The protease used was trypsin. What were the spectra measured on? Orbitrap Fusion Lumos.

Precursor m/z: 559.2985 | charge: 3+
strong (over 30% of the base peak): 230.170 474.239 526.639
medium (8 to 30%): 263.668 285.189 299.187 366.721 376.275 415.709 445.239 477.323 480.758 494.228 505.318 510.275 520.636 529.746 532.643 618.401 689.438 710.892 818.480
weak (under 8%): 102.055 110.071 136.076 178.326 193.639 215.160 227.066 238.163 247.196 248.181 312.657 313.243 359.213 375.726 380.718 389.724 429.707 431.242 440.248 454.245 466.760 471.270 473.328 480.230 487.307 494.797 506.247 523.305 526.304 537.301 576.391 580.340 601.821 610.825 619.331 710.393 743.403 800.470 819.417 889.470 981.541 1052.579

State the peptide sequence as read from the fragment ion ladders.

The precursor's neutral mass is 1674.874 Da, given m/z 559.2985 and charge 3+.

With water plus a proton (19.018) as the starting point, the y ladder from the C-terminus reads:
y1 376.275: +357.257 = K(+229.16)
y2 505.318: +129.043 = E
y3 618.401: +113.083 = L/I
y4 689.438: +71.037 = A
y5 818.480: +129.042 = E
y6 981.541: +163.061 = Y
y7 1052.579: +71.038 = A
The whole peptide (MH+) lies 623.30 above the last y ion, matching residues left unassigned

Putting the steps together: [623.30]AYEALEK(+229.16). This is not a full sequence. L is written for L/I.

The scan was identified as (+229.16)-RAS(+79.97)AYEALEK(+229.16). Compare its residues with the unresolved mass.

623.30: (+229.16)-RAS(+79.97), 623.300 by calculation
The peptide's calculated mass is 1674.875 Da.

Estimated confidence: very strong, 99%
Interpreted peaks: 102.06: imm. E, 136.08: imm. Y, 193.64: b1^2, 230.17: cleaved tag, 263.67: b3-H3PO4^2, 299.19: b4-H3PO4^2, 312.66: b3^2, 376.28: y1, 380.72: b5-H3PO4^2, 429.71: b5^2, 445.24: b6-H3PO4^2, 480.76: b7-H3PO4^2, 487.31: y2-H2O, 494.23: b6^2, 505.32: y2, 526.64: precursor-H3PO4^3, 529.75: b7^2, 537.30: b8-H3PO4^2, 601.82: b9-H3PO4^2, 618.40: y3, 689.44: y4, 800.47: y5-H2O, 818.48: y5, 889.47: b6-H3PO4, 981.54: y6, 1052.58: y7